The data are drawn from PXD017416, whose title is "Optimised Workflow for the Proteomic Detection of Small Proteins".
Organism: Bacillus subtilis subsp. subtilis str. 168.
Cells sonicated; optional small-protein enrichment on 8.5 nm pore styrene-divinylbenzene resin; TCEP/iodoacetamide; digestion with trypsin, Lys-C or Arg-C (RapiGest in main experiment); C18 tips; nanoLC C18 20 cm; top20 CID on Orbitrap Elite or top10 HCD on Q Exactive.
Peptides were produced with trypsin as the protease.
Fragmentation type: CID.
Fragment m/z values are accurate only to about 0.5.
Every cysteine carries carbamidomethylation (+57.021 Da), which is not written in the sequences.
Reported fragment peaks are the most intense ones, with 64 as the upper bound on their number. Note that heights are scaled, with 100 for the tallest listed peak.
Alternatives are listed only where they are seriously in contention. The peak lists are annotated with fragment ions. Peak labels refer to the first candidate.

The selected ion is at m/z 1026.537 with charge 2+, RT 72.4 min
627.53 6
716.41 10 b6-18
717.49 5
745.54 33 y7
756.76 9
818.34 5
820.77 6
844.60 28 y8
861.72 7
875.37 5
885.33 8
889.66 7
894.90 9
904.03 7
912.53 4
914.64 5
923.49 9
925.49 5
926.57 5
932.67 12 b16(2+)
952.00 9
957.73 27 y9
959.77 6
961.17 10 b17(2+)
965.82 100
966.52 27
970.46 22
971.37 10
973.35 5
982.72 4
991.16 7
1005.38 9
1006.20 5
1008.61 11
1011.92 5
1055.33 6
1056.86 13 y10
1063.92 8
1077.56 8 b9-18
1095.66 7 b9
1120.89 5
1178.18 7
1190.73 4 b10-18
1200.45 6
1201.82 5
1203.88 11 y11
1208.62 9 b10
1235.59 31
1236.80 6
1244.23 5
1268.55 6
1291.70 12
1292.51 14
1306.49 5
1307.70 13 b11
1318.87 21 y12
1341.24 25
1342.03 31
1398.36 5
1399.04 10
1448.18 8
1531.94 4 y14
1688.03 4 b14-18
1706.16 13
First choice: EYIDNVDFVIVRELTGGL
Match confidence: 99%
Formula: C93H146N22O30
Share of listed intensity explained: 29%
Backbone bonds with an ion: 9 of 17
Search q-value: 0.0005
Source protein: 3-isopropylmalate dehydrogenase (leuB, P05645)
Taxon: Bacillus subtilis
Stretches of unproven order: E1-D4, N5-V6, R12-G16